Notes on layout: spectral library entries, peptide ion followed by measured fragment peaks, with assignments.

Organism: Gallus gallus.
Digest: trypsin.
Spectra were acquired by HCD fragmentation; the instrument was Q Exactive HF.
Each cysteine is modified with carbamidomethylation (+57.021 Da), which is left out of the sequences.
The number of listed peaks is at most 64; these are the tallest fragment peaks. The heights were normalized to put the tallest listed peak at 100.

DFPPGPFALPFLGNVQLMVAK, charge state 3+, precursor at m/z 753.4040
  120.081 | 100.0% [immonium F]
  183.149 | 76.1%
  200.103 | 74.8%
  680.375 | 55.8%
  211.144 | 54.2%
  235.108 | 50.9% [a2+]
  129.102 | 41.3% [y1-H2O+]
  136.076 | 39.1%
  924.498 | 37.9%
  589.347 | 32.5%
  959.533 | 31.2% [y9+]
  245.129 | 30.6%
  147.113 | 28.2% [y1+]
  217.134 | 27.3%
  271.141 | 24.2% [internal-GNV]
  183.077 | 22.2%
  169.097 | 21.4%
  567.294 | 21.3% [internal-PPGPFA]
  282.182 | 20.3% [internal-ALP]
  213.087 | 19.6%
  218.151 | 19.6% [y2+]
  424.254 | 18.9%
  175.119 | 18.5%
  689.405 | 18.1% [y6+]
  215.140 | 17.8%
  652.382 | 16.9%
  228.135 | 16.7%
  717.443 | 16.5%
  1490.853 | 16.3%
  310.214 | 16.2%
  1316.735 | 15.0% [y12+]
  263.102 | 14.0% [b2+]
  243.134 | 12.9%
  130.086 | 12.7% [y1-NH3+]
  201.125 | 12.6% [y2-NH3+]
  718.436 | 12.2%
  197.128 | 12.1%
  200.138 | 12.0% [y2-H2O+]
  942.486 | 12.0% [b9+]
  1305.786 | 11.9%
  141.102 | 11.8%
  537.344 | 11.8%
  1045.623 | 11.7%
  816.514 | 11.6%
  1044.624 | 11.5%
  869.345 | 10.9%
  448.262 | 10.9% [y4+]
  214.119 | 10.8%
  317.218 | 10.8% [y3+]
  745.421 | 10.7%
  187.144 | 10.7%
  171.113 | 10.4%
  1489.858 | 10.3%
  470.240 | 10.1% [internal-PGPFA]
  806.445 | 9.9%
  583.326 | 9.8% [internal-PGPFAL]
  327.206 | 9.8%
  868.352 | 9.7%
  185.093 | 9.6%
  242.149 | 9.6%
  902.513 | 9.5% [y8+]
  1158.708 | 9.5%
  383.229 | 9.3%
  1072.624 | 9.3% [y10+]
Reliability: very strong

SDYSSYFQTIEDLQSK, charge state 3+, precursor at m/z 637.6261
  120.081 | 100.0% [immonium F]
  136.076 | 84.2% [immonium Y]
  129.102 | 28.2% [y1-H2O+]
  719.358 | 25.9% [y6+]
  159.092 | 19.0%
  165.102 | 18.7%
  372.226 | 17.9%
  147.113 | 15.6% [y1+]
  175.119 | 14.3%
  157.061 | 14.1%
  933.490 | 14.0% [y8+]
  185.165 | 13.3%
  542.332 | 12.7%
  203.066 | 12.4% [b2+]
  175.071 | 11.5% [a2+]
  320.125 | 10.6%
  590.317 | 10.1% [y5+]
  832.451 | 10.1% [y7+]
  215.139 | 10.0% [internal-TI]
  187.144 | 10.0% [internal-TI-CO]
  251.102 | 10.0% [internal-YS]
  234.146 | 9.5% [y2+]
  272.176 | 9.3%
  169.134 | 9.0%
  276.134 | 8.9% [internal-FQ]
  226.119 | 8.9%
  884.486 | 8.8%
  197.129 | 8.4% [internal-TI-H2O]
  245.076 | 8.4% [internal-ED]
  475.289 | 8.0% [y4+]
  223.108 | 7.7% [internal-YS-CO]
  183.149 | 7.6%
  201.124 | 7.5%
  130.086 | 7.4% [y1-NH3+]
  213.160 | 7.2%
  255.149 | 7.2%
  143.118 | 7.2%
  1061.555 | 7.1% [y9+]
  243.134 | 6.9% [internal-IE]
  308.106 | 6.9%
  244.094 | 6.9%
  170.060 | 6.7%
  200.141 | 6.5%
  1098.487 | 6.4%
  173.129 | 6.3%
  965.511 | 6.3%
  130.065 | 6.2%
  686.356 | 6.1% [y11++]
  283.144 | 6.1%
  362.205 | 5.9% [y3+]
  967.457 | 5.8%
  171.113 | 5.7%
  157.134 | 5.6%
  1044.535 | 5.5% [y9-NH3+]
  199.181 | 5.5%
  344.194 | 5.4% [y3-H2O+]
  366.129 | 5.2% [b3+]
  1254.578 | 5.2%
  345.179 | 5.1% [y3-NH3+]
  358.161 | 5.1% [internal-IED]
  701.344 | 5.0% [y6-H2O+]
  819.436 | 4.8%
  1019.536 | 4.7%
  228.134 | 4.7%
Reliability: very strong